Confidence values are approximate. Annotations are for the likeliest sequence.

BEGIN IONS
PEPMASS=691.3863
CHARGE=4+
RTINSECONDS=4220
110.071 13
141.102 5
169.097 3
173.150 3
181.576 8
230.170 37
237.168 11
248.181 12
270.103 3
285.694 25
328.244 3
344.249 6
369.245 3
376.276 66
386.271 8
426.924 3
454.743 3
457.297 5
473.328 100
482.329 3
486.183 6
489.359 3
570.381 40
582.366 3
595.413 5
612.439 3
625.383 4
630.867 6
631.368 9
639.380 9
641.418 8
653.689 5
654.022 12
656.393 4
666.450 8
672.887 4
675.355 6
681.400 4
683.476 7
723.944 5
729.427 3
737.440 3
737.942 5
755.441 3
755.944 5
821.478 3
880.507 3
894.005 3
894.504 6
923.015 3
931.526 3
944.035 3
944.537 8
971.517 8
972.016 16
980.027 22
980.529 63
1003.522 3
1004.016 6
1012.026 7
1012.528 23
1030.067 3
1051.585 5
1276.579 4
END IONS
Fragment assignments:
  141.102 int AP-CO
  169.097 int AP
  230.170 whole tag
  237.168 y2 2+
  285.694 y3 2+
  376.276 y1
  386.271 b1
  473.328 y2
  482.329 b2-NH3
  486.183 int PSEGD
  570.381 y3
  595.413 b3-NH3
  612.439 b3
  630.867 b9-NH3 2+
  631.368 b9-NH3 2+ 13C
  639.380 b9 2+
  641.418 y4
  666.450 b4-NH3
  683.476 b4
  1003.522 b16-NH3 2+
  1004.016 b16-NH3 2+ 13C
  1012.026 b16 2+
Peptide: [TMT6plex]-RIIAPPERDM[Oxidation]LPSEGDVAPPK[TMT6plex], probability 90%
Monoisotopic mass: 2761.5202 Da
Backbone bonds with an ion: 9 of 20

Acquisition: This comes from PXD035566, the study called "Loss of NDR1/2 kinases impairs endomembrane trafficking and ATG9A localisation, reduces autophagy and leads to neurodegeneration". Sample source (organism): Mus musculus. Enzymatic digestion was performed using trypsin. Precursors were fragmented using HCD; instrument: Orbitrap Eclipse.